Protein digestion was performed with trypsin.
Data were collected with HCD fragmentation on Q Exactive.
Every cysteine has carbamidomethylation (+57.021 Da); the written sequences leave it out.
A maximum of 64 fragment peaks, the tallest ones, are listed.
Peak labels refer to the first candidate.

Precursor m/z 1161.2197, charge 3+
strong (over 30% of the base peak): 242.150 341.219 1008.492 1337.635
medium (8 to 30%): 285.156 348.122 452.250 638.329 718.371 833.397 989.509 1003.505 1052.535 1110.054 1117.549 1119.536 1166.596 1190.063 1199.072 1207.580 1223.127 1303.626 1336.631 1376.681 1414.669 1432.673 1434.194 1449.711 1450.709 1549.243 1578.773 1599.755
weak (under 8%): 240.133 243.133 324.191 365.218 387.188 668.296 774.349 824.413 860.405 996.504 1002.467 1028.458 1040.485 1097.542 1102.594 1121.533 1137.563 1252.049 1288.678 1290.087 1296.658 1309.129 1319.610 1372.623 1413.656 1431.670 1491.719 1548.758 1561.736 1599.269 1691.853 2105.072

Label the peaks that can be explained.
mz,ion
718.371,y6
833.397,y7
1003.505,y9
1117.549,y10
1303.626,y11
1431.670,y12
1578.773,y13
1691.853,y14
1052.535,y18^2
1110.054,y19^2
1166.596,y20^2
1223.127,y21^2
1296.658,y22^2
1376.681,y23^2
1434.194,y24^2
1491.719,y25^2
1548.758,y26^2
1599.269,y27^2
285.156,b3
387.188,y3-H2O
1413.656,y12-H2O
1414.669,y12-NH3
1561.736,y13-NH3

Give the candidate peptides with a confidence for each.
* GNLTNDDCFIIDLGLELFQWNGIDANKEEK: 0.99

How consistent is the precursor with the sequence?
Calculation gives m/z 1161.2242, hence an error of -3.9 ppm.

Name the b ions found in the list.
b3.